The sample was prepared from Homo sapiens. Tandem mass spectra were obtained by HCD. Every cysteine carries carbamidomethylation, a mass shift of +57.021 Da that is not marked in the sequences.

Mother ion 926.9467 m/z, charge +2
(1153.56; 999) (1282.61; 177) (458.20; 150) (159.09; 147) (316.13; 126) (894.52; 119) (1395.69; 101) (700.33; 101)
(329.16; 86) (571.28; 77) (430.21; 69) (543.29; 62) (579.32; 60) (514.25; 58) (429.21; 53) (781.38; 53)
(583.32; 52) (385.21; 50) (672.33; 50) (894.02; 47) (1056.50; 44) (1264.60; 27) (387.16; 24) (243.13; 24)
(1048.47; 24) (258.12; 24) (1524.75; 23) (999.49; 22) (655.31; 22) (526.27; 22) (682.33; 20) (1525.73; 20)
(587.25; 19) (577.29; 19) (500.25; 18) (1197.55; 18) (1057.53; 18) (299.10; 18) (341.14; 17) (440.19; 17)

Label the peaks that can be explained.
mz,ion
159.09,imm W
243.13,internal EL
258.12,internal AW
316.13,internal WE
329.16,b3
387.16,internal AWE
429.21,internal WEL
430.21,a4
440.19,b4-H2O
458.20,b4
500.25,y8^2
543.29,a5
571.28,b5
577.29,y10^2
579.32,y4
672.33,a6
682.33,b6-H2O
700.33,b6
781.38,y6
999.49,y8
1056.50,y9
1153.56,y10
1264.60,y11-H2O
1282.61,y11
1395.69,y12
1524.75,y13

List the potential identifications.
AAWELEPGAFSDLYQR
Confidence: high, 99%

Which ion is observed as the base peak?
m/z 1153.56 is identified as y10, representing the last 10 residues (PGAFSDLYQR), charge 1+.